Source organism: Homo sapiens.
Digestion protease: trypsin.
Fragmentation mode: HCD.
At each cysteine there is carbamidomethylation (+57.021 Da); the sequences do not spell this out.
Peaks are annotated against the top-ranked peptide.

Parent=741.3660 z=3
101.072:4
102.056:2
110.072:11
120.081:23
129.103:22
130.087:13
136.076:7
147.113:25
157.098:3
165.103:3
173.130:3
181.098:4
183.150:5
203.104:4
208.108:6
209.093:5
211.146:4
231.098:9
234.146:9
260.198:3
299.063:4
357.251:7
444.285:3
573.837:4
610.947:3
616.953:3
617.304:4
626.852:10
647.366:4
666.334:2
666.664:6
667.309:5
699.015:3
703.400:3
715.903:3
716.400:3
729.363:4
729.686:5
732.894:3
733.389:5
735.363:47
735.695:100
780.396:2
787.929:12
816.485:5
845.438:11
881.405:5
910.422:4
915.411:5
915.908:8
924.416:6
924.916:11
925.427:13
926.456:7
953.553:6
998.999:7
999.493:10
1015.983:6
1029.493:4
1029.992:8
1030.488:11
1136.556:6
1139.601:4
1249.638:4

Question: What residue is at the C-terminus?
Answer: K, that is, lysine.

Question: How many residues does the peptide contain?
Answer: It has 19 residues.

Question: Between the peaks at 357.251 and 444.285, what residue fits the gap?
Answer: Measured gap 87.034 versus residue mass 87.032: a match to serine (S).

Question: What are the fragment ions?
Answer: 147.113 [y1], 260.198 [y2], 357.251 [y3], 444.285 [y4], 573.837 [y10(2+)], 647.366 [y11(2+)], 715.903 [y12(2+)], 787.929 [y14(2+)], 845.438 [y15(2+)], 617.304 [y16(3+)], 998.999 [y17(2+)], 666.334 [y17(3+)], 129.103 [y1-H2O], 130.087 [y1-NH3], 208.108 [b2-H2O], 209.093 [b2-NH3], 881.405 [b15-NH3(2+)], 924.416 [b16-H2O(2+)], 924.916 [b16-NH3(2+)], 1029.493 [b18-H2O(2+)], 1029.992 [b18-NH3(2+)], 101.072 [a1], 735.363 [parent-H2O(3+)], 735.695 [parent-NH3(3+)], 183.150 [int(PL-CO)], 211.146 [int(PL)], 110.072 [Imm-H], 120.081 [Imm-F], 716.400 [y12(2+) M+1], 999.493 [y17(2+) M+1], 1030.488 [b18-NH3(2+) M+1]

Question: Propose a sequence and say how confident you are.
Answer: QPFCDGSHFFQRTGLSPLK
Probability: 99%
Close rivals: nothing close